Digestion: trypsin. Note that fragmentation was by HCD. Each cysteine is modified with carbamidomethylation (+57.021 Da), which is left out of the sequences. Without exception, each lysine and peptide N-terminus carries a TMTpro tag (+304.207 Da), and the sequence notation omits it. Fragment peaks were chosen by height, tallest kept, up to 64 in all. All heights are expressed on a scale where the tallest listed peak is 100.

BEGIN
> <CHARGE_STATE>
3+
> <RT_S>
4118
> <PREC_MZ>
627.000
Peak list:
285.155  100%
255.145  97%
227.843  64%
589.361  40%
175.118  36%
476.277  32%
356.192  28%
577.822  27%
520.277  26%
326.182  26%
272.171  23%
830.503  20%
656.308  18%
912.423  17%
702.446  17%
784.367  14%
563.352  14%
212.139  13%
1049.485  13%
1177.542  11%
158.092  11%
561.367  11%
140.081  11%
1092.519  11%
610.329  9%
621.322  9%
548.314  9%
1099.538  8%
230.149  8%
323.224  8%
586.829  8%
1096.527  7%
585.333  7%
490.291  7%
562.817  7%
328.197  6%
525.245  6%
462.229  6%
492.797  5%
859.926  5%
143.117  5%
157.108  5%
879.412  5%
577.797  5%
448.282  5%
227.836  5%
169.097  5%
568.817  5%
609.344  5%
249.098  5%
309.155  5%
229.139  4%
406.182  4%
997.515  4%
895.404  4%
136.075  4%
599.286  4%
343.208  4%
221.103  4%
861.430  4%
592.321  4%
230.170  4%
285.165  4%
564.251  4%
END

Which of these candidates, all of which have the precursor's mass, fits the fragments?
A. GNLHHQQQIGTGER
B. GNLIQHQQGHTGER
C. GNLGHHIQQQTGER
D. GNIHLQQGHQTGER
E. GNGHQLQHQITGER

B.

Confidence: confident, 99%
Assignments: 157.108 = y1-H2O, 158.092 = y1-NH3, 175.118 = y1, 448.282 = a2, 462.229 = y4, 476.277 = b2, 525.245 = y9^2, 548.314 = b7^2, 561.367 = a3, 589.361 = b3, 599.286 = y5, 621.322 = precursor-NH3^3, 656.308 = y6, 702.446 = b4, 784.367 = y7, 830.503 = b5, 895.404 = y8-NH3, 912.423 = y8, 1049.485 = y9, 1177.542 = y10